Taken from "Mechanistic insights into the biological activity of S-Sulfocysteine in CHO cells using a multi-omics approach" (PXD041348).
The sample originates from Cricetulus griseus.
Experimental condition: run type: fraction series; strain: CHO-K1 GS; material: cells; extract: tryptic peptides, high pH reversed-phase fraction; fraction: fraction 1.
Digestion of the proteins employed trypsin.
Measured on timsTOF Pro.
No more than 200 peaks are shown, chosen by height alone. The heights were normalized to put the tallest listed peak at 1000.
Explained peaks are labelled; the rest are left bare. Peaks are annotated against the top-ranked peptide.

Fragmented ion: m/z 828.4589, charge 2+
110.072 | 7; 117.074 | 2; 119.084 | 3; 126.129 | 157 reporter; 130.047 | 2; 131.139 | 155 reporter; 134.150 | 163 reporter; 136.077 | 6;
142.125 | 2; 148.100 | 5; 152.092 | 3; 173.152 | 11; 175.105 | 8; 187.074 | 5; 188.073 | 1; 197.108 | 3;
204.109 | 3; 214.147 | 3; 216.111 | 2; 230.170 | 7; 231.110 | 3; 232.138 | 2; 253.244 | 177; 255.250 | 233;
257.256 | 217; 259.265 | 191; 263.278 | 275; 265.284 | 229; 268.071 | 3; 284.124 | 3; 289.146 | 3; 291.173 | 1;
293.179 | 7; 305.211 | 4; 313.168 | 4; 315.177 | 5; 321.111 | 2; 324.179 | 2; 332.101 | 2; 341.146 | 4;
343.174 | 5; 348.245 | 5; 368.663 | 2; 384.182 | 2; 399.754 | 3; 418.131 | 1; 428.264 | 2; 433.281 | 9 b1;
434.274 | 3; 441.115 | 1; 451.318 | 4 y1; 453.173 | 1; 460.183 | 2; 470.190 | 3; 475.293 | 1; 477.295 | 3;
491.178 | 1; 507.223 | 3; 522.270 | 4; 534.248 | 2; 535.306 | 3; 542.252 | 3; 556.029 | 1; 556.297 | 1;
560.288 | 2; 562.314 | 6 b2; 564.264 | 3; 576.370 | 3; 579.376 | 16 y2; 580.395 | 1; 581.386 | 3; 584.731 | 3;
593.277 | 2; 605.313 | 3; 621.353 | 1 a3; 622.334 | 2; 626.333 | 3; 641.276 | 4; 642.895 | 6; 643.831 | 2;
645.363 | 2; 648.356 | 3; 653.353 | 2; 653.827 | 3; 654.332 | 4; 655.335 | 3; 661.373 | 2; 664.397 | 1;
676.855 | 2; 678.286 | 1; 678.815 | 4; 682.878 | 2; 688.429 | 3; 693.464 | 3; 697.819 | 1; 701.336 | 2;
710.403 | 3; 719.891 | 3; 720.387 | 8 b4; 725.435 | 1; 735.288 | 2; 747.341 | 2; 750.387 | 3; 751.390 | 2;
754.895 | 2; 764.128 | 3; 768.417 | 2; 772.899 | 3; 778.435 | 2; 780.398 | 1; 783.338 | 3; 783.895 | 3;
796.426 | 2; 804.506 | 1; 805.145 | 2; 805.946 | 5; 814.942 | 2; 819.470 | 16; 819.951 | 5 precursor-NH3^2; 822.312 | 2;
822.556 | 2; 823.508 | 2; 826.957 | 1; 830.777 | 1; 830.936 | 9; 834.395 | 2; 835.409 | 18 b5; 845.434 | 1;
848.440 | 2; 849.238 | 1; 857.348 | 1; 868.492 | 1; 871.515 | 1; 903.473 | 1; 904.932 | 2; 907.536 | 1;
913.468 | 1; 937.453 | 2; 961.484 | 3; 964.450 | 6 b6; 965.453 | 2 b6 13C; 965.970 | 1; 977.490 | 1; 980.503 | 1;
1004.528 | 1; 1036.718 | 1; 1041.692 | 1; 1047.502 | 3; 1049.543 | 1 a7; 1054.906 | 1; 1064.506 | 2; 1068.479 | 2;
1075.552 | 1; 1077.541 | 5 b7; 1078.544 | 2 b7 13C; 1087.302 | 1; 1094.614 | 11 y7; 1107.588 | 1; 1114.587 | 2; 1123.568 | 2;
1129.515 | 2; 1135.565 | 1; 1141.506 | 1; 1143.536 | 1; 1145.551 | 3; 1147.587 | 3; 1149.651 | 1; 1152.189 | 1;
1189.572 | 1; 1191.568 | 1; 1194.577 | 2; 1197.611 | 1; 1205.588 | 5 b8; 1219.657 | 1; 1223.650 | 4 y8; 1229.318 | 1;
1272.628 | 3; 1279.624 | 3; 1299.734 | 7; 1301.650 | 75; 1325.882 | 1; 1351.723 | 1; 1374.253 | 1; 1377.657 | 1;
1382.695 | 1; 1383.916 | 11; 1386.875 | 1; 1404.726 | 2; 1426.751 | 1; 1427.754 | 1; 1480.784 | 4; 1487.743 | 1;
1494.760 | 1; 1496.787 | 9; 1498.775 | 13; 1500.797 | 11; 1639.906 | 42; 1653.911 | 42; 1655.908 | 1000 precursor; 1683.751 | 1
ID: (tmtpro)-QESADELQK(tmtpro)
Estimated probability: 75%